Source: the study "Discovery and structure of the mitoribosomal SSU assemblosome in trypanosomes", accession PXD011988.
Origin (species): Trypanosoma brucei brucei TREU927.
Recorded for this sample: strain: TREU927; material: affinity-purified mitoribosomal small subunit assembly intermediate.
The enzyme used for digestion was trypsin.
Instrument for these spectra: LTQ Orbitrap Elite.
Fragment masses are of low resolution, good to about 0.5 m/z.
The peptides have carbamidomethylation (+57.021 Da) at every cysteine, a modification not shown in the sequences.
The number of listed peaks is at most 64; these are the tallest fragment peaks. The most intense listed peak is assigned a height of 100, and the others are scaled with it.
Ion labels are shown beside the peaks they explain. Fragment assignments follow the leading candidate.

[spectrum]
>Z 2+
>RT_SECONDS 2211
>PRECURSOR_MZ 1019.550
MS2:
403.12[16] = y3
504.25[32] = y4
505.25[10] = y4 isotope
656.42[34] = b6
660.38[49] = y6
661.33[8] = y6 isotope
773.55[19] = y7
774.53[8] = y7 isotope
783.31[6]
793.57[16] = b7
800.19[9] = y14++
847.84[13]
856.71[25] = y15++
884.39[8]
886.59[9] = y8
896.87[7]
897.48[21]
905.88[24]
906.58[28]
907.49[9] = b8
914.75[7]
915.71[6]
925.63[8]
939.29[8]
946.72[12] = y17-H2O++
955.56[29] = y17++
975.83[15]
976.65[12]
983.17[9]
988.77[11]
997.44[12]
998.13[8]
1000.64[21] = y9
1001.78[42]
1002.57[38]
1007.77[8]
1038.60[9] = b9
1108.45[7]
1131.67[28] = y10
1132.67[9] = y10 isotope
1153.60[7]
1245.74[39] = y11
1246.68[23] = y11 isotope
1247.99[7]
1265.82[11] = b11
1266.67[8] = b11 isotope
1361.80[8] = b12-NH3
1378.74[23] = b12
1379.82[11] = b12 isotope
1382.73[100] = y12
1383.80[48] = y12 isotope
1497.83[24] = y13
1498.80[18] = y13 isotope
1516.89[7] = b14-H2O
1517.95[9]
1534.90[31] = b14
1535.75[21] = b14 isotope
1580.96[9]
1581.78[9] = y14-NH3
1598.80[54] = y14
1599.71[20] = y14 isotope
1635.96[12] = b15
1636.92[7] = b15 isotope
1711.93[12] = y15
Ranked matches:
1. KVVITDHNMNLLGVTPMR 99%
Modified residues: none
Formula: C88H152N26O25S2
Intensity explained: 72%
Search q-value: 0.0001
Observed mass: 2037.085 Da